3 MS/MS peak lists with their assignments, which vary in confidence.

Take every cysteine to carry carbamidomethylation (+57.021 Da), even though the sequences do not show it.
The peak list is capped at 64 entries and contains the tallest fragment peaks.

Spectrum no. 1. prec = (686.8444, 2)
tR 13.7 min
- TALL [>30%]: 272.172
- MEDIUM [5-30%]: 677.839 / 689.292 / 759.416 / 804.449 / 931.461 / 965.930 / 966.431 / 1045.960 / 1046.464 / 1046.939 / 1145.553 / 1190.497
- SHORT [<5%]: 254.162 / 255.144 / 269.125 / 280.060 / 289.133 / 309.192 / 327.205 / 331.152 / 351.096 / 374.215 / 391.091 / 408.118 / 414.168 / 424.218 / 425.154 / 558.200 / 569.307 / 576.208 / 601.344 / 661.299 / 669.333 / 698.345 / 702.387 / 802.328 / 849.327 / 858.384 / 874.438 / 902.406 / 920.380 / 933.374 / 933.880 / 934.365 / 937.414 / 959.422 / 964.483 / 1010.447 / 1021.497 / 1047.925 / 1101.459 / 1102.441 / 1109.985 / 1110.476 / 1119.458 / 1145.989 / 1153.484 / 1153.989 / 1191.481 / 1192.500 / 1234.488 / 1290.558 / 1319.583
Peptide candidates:
1) QVVDGDGTNLQAR - 0.99
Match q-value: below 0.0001; Source protein: Tetratricopeptide repeat protein (MXAN_3438, Q1D6T8); Order taken from the database: Q1-V2, N9-L10, Q11-R13
Interpreted peaks: y3+ (374.215), y5+ (601.344), y6+ (702.387), y7+ (759.416), y8+ (874.438), y9+ (931.461), y11+ (1145.553), b3+ (327.205), b3-H2O+ (309.192), b4-H2O+ (424.218), parent-H2O++ (677.839)
Probably mixed in: DDCKGLCSQCGANRNEVACTCETRPVDPR/5 at m/z 685.90, with y2+ (272.172), b3+ (391.091), b5+ (576.208), b6+ (689.292), b7+ (849.327)

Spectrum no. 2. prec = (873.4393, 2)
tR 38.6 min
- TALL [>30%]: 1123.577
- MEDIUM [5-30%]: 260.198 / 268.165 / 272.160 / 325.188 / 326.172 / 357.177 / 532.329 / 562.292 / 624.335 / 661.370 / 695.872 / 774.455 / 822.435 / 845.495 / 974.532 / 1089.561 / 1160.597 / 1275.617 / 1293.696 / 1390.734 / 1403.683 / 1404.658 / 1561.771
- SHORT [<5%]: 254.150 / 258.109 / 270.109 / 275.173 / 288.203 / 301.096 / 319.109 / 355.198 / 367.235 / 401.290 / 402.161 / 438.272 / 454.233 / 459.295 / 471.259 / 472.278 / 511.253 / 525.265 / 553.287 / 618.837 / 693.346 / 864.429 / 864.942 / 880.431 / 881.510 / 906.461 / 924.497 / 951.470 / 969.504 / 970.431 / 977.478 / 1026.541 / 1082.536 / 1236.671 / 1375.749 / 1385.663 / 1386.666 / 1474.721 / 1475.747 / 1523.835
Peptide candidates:
1) LASAQDADEALEMLLR - 0.99
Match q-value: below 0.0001; Source protein: Tetratricopeptide repeat protein (MXAN_3438, Q1D6T8); Order taken from the database: L1-A2, L15-R16
Interpreted peaks: y2+ (288.203), y3+ (401.290), y4+ (532.329), y5+ (661.370), y6+ (774.455), y7+ (845.495), y8+ (974.532), y9+ (1089.561), y10+ (1160.597), y11+ (1275.617), y12+ (1403.683), y13+ (1474.721), y14+ (1561.771), b3+ (272.160), b5+ (471.259), y12-H2O+ (1385.663), y12-NH3+ (1386.666), y12-H2O++ (693.346), b3-H2O+ (254.150), b4-H2O+ (325.188), b5-NH3+ (454.233), parent-H2O++ (864.429), internal SAQD (402.161)
Probably mixed in: VAADPGLPGFFESLAGAK/2 at m/z 873.95, with y3+ (275.173), b4+ (357.177), y5+ (459.295), b6+ (511.253), b7+ (624.335), y8+ (822.435), y9+ (969.504), y11+ (1123.577), y12+ (1236.671), y14+ (1390.734)

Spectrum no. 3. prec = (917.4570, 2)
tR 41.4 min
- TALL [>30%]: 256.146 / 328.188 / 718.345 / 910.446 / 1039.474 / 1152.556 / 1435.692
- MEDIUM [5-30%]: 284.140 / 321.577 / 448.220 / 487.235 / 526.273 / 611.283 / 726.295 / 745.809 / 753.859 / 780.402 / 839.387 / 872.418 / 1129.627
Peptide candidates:
1) VDLAPWLEALDYSADR - 0.50
2) VDLAPWLEAIDYSADR - 0.50
The sequence fits with Ile and with Leu.
Interpreted peaks, taking the likeliest candidate: y4+ (448.220), y5+ (611.283), y6+ (726.295), y7+ (839.387), y9+ (1039.474), y10+ (1152.556), y12+ (1435.692), y12++ (718.345), y13++ (753.859), b3+ (328.188), internal PW-CO (256.146), internal PW (284.140)

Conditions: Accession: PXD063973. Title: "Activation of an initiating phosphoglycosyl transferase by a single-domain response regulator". Sample species: Myxococcus xanthus DK 1622. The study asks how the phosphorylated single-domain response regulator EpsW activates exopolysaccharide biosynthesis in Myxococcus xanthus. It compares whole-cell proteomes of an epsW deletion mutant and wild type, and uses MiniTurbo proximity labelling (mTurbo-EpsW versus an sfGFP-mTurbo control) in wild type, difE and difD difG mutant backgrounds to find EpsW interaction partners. Conditions of this sample: strain: DK1622 background; material: cells. The proteins had been digested by trypsin. Instrument = Orbitrap Exploris 480; fragmentation = HCD.